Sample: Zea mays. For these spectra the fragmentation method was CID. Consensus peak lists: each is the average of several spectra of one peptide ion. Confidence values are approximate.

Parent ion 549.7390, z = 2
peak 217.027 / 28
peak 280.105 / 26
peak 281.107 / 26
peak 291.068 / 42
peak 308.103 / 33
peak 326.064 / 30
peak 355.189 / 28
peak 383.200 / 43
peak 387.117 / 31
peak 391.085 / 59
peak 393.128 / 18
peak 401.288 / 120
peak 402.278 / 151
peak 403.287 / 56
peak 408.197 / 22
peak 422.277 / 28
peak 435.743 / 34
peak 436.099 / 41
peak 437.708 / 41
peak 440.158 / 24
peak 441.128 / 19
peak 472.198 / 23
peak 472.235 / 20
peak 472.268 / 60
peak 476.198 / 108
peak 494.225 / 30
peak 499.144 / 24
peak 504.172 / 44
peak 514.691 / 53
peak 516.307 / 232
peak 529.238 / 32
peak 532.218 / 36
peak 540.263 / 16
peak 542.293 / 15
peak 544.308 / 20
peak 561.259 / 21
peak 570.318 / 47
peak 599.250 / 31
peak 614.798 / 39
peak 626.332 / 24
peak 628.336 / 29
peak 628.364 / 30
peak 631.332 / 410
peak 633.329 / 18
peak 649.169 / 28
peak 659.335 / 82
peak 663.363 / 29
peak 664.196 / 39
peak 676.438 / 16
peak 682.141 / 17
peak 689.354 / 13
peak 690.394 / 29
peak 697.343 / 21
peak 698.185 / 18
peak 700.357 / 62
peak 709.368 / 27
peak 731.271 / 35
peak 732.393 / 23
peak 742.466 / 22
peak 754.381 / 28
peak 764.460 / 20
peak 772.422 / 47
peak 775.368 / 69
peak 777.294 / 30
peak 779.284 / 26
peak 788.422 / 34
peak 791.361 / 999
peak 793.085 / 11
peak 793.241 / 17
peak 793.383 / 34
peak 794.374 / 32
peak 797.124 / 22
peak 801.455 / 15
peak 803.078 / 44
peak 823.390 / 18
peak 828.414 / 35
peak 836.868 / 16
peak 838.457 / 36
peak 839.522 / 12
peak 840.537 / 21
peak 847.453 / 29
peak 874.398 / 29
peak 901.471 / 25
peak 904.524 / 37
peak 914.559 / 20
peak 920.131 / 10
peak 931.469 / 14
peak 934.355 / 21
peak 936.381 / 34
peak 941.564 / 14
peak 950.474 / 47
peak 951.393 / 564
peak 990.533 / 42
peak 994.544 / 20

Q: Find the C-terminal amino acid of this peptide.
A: Arginine [R].

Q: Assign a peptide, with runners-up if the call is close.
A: FC[Carbamidomethyl]C[Carbamidomethyl]DDLLR
Confidence: 0.99

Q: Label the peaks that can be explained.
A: a2 = 280.105; b2 = 308.103; C[Carbamidomethyl]DD internal = 391.085; y7^2 = 476.198; C[Carbamidomethyl]DDL internal = 504.172; y4 = 516.307; y5 = 631.332; b5 = 698.185; y6 = 791.361; y7-17 = 934.355; y7 = 951.393

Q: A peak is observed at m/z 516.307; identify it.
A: m/z 516.307 is labelled y4, which refers to the last 4 residues (DLLR), charge 1+.

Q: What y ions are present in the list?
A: y4, y5, y6 and y7.

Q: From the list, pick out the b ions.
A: b2 and b5.